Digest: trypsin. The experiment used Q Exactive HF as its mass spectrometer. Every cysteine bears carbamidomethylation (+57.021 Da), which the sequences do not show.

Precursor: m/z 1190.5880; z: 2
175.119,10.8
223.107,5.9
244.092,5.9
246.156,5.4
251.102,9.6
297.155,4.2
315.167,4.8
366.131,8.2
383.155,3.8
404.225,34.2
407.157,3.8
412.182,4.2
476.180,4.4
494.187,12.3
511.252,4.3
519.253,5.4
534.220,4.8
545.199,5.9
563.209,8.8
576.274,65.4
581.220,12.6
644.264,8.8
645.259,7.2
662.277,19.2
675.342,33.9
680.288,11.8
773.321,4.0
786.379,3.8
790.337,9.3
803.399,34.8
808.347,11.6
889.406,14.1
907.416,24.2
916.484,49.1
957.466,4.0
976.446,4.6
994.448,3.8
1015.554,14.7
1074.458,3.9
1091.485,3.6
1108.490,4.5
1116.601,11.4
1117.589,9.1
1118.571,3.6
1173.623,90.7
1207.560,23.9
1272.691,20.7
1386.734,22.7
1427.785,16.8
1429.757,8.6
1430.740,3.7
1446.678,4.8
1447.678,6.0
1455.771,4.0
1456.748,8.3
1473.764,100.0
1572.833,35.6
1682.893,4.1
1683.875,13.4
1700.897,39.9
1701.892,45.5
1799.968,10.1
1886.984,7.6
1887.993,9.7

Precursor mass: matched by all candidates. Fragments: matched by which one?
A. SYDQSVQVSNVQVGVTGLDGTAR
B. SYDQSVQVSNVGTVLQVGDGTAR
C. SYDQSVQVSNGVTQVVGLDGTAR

SYDQSVQVSNVGTVLQVGDGTAR, labeled B.

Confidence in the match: 99%
Peak identities: 1473.764: y15; 1173.623: y12; 576.274: y6; 916.484: y9; 1701.892: y17 isotope; 1700.897: y17; 1572.833: y16; 803.399: y8; 404.225: y4; 675.342: y7; 907.416: b8; 1207.560: b11; 1386.734: y14; 1272.691: y13; 662.277: b6-H2O; 1015.554: y10; 889.406: b8-H2O; 1683.875: y17-NH3; 581.220: b5; 494.187: b4; 680.288: b6; 808.347: b7; 1116.601: y11; 175.119: y1; 1799.968: y18; 1887.993: y19 isotope; 251.102: b2; 790.337: b7-H2O; 563.209: b5-H2O; 1456.748: y15-NH3; 366.131: b3; 1886.984: y19; 1447.678: b14-NH3; 244.092: internal DQ; 223.107: a2; 246.156: y2; 519.253: y5; 315.167: internal QSV; 1446.678: b14-H2O; 976.446: b9-H2O; 1108.490: b10; 476.180: b4-H2O; 297.155: internal QSV-H2O; 1682.893: y17-H2O; 407.157: internal YDQ; 786.379: y8-NH3; 994.448: b9